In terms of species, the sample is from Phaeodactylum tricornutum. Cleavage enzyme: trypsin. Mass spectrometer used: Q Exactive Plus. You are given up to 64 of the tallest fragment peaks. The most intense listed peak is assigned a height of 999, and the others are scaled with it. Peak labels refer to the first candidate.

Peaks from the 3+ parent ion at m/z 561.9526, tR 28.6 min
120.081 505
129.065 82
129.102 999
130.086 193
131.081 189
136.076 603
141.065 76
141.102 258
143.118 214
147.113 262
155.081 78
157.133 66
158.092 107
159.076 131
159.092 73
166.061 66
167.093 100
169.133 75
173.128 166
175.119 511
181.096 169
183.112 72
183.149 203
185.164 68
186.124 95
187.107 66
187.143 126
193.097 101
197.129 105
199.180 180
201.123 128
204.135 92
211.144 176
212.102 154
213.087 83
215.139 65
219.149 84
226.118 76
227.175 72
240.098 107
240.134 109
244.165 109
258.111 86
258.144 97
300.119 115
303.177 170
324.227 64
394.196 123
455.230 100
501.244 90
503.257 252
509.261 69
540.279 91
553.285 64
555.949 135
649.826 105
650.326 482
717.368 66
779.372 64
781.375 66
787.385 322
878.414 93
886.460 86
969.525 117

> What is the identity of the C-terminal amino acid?
Arginine, symbol R.

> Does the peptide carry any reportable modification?
No, none to report.

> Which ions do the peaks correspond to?
175.119 → y1 +R
303.177 → y2 +Q
503.257 → y4 +AE
650.326 → y5 +F
787.385 → y6 +H
394.196 → y6²⁺
886.460 → y7 +V
649.826 → y11²⁺
258.111 → b2 +QE
158.092 → y1-NH3
240.098 → b2-H2O
781.375 → b7-NH3
555.949 → parent-H2O³⁺
300.119 → internal-PDS
120.081 → Imm-F

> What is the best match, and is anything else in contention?
#1 QEKPDSIVHFAEQR (99%)

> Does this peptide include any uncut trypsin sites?
No missed sites.